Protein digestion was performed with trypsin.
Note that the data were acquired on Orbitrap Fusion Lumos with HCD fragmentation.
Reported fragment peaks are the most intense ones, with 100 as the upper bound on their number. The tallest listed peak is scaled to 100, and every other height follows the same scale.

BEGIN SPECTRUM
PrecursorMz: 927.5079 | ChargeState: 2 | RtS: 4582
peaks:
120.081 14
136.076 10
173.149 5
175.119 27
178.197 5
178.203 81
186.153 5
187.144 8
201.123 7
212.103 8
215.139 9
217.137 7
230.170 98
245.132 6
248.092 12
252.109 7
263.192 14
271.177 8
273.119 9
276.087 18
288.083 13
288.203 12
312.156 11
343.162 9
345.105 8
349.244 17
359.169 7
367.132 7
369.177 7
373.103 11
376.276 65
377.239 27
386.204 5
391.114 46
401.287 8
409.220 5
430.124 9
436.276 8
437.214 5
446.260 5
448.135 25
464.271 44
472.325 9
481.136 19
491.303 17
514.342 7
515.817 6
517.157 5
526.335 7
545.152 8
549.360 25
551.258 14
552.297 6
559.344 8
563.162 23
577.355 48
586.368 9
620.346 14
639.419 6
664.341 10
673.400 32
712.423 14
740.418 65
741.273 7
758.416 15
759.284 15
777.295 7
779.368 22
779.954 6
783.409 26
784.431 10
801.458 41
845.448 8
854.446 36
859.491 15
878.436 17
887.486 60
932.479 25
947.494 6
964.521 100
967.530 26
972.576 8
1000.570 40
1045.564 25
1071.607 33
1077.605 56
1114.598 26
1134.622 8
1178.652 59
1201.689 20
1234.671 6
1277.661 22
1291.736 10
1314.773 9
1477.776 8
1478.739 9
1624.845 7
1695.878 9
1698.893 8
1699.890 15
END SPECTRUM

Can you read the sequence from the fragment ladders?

With m/z 927.5079 and charge 2+, the precursor has a neutral mass of 1853.001 Da.

y series, C-terminal end first, starting from the mass of water plus a proton (19.018):
y1 376.276: +357.258 = K(+229.16)
y2 491.303: +115.027 = D
y3 620.346: +129.043 = E
y4 783.409: +163.063 = Y
y5 854.446: +71.037 = A
y6 967.530: +113.084 = L/I
y7 1114.598: +147.068 = F
y8 1277.661: +163.063 = Y
y10 1477.776: +200.115 = a gap that fits L/I + S, or T + V (order open)
MH+ - last y ion: 376.23 = F with the terminal +229.16

b series from the N-terminal end, starting value H+ (1.007):
b1 377.239: +376.232 = F with the terminal +229.16
b2 464.271: +87.032 = S
b3 577.355: +113.084 = L/I
b4 740.418: +163.063 = Y
b5 887.486: +147.068 = F
b6 1000.570: +113.084 = L/I
b7 1071.607: +71.037 = A
b8 1234.671: +163.064 = Y
b10 1478.739: +244.068 = a gap that fits D + E (order open)
Going from the last b ion to the whole peptide (MH+ minus water): 357.26 = K(+229.16)

(tmt)-FSLYFLAYEDK(tmt) is the matched peptide, and its calculated mass is 1853.002 Da. The masses do not tell L from I, so that choice is not read from the ladders.

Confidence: almost certain, 99%
Peak annotations: 376.28 = y1, 491.30 = y2, 620.35 = y3, 783.41 = y4, 854.45 = y5, 967.53 = y6, 1114.60 = y7, 1277.66 = y8, 1477.78 = y10, 377.24 = b1, 464.27 = b2, 577.36 = b3, 740.42 = b4, 887.49 = b5, 1000.57 = b6, 1071.61 = b7, 1234.67 = b8, 1478.74 = b10, 446.26 = b2-H2O, 559.34 = b3-H2O, 349.24 = a1, 436.28 = a2, 549.36 = a3, 712.42 = a4, 859.49 = a5, 972.58 = a6, 120.08 = immonium F, 136.08 = immonium Y, 230.17 = whole tag